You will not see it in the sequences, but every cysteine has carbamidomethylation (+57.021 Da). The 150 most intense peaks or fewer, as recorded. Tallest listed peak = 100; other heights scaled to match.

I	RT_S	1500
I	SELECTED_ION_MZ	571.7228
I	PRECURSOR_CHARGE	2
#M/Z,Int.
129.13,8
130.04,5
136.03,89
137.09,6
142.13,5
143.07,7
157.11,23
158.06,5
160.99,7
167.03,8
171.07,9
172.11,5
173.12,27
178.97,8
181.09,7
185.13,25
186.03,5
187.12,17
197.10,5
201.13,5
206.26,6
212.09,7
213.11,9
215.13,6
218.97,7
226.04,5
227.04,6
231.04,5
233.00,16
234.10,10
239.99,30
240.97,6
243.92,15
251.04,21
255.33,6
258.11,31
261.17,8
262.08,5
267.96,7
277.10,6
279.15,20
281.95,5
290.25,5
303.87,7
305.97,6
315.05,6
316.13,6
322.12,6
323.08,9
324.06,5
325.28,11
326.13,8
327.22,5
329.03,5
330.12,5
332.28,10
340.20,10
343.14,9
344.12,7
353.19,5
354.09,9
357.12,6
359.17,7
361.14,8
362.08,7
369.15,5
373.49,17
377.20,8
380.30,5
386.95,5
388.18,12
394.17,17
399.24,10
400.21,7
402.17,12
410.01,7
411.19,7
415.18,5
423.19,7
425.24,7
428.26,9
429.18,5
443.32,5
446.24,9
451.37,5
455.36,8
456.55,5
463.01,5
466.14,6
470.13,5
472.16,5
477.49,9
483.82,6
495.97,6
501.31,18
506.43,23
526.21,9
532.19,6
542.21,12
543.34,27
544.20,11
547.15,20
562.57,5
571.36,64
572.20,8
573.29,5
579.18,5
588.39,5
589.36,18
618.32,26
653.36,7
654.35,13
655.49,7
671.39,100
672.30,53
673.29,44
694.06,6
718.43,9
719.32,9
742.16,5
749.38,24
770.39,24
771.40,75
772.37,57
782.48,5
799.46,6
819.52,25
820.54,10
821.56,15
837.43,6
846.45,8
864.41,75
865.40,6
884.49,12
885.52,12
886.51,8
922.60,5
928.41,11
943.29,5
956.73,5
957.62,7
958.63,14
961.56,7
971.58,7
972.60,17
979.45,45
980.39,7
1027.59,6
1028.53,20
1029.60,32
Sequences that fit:
1. YDDMATCMK[Label:13C(6)15N(2)] 99%
Modified residues: a heavy SILAC label on K9; Formula: C39[13C]6H71N9[15N]2O17S3; Error: -2.0 ppm; Bonds covered: 6 of 8; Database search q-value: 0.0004; Protein: 14-3-3 protein theta (YWHAQ, P27348); Neutral mass: 1141.431 Da; Order taken from the database: C7-K9
Peak annotations:
446.24	y3
547.15	y4
618.32	y5
749.38	y6
864.41	y7
979.45	y8
279.15	b2
394.17	b3
428.26	y3-H2O
261.17	b2-H2O
865.40	y7 isotope
980.39	y8 isotope

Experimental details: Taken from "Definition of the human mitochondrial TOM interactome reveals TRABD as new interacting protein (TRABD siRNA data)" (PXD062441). Sample organism: Homo sapiens. Sample conditions: strain: HEK293 Flp-In T-REx; material: whole cell lysate; medium: SILAC DMEM high glucose with 10% dialyzed FBS; time: 72 h after siRNA transfection; silac mix: TRABD siRNA versus non-targeting siRNA. Proteins were digested with trypsin. Instrument and fragmentation method: Orbitrap Ascend, HCD. The fragment scans are low resolution (about ±0.5 m/z).